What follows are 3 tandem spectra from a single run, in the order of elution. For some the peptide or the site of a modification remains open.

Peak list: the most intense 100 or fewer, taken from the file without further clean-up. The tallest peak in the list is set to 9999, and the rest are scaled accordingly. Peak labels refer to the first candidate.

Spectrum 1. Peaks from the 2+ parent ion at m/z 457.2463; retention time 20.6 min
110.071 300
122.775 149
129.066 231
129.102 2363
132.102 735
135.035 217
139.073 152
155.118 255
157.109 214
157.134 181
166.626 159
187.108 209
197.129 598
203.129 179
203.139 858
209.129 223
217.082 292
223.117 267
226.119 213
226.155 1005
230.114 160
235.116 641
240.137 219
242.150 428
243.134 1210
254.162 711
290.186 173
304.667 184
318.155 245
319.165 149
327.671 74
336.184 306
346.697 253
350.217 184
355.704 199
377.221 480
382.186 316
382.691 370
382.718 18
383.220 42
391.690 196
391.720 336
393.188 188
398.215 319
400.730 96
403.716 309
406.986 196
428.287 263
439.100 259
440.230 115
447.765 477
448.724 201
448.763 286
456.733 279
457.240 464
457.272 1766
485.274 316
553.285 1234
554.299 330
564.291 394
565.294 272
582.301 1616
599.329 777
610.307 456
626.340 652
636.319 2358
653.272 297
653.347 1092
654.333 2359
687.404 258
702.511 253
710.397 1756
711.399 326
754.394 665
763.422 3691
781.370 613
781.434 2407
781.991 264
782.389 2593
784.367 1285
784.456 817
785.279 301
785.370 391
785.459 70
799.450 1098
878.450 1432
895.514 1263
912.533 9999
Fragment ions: 132.102 y1, 203.139 y2, 254.162 b2, 398.215 b4, 654.333 b6, 327.671 b6^2, 782.389 b8, 242.150 y3-H2O, 636.319 b6-H2O, 382.691 b8-H2O^2, 626.340 a6, 754.394 a8
Interpretation: RPSGQQGAL
Probability: 80%
Neutral mass: 912.478 Da
Likely also present: KPTGTPKAL, charge 2, m/z 456.78; its peaks: 226.155 b2, 428.287 y4, 485.274 b5, 687.404 y7, 784.456 y8

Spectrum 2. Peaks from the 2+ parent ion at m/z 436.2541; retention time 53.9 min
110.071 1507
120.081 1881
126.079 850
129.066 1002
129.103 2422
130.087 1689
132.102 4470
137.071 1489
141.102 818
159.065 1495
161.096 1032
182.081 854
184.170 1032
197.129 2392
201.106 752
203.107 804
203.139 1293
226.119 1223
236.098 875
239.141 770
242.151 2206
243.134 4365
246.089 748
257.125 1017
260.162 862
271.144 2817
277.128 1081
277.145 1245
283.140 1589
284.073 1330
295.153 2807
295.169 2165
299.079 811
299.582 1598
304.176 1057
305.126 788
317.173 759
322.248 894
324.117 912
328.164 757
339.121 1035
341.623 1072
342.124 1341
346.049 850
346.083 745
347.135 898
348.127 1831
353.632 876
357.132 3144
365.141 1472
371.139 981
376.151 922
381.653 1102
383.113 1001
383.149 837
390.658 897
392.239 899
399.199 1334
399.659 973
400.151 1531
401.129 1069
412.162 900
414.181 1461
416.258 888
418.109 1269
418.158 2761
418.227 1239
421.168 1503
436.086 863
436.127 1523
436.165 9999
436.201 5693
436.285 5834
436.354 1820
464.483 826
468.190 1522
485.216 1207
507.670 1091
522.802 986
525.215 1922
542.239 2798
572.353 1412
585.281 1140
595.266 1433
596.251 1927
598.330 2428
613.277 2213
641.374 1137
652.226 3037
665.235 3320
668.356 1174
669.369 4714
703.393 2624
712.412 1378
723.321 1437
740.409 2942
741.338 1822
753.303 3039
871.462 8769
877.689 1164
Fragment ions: -
Interpretation: not identified
Neutral mass: 870.494 Da

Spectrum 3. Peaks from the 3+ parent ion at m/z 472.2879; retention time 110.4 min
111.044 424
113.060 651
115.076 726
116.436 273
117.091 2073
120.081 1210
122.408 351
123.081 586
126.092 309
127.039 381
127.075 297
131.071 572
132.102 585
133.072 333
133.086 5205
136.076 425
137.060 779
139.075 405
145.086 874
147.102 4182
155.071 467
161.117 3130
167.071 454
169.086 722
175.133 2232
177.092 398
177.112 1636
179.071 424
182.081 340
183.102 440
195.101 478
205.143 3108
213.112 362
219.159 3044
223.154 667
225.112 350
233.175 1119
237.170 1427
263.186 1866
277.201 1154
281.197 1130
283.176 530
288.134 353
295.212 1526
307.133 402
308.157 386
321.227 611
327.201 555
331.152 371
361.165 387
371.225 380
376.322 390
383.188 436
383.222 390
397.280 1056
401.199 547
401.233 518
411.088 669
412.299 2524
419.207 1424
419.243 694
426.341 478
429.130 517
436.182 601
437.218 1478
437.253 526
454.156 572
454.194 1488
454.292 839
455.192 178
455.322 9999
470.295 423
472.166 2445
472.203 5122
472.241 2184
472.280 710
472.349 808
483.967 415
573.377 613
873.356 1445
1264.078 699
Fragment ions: -
Interpretation: no peptide assigned
Neutral mass: 1413.842 Da

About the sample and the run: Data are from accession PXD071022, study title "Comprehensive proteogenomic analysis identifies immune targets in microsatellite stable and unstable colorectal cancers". Source species: Homo sapiens. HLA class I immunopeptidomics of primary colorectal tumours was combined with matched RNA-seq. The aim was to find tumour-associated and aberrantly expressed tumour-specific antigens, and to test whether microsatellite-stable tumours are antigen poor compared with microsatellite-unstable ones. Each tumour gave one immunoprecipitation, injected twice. The sample: material: primary tumor tissue (colon); clinical group: mucinous adenocarcinoma; extract: HLA class I peptides (W6/32 immunoprecipitation). No protease digestion was performed before the peptides were measured. Measured on Orbitrap Ascend.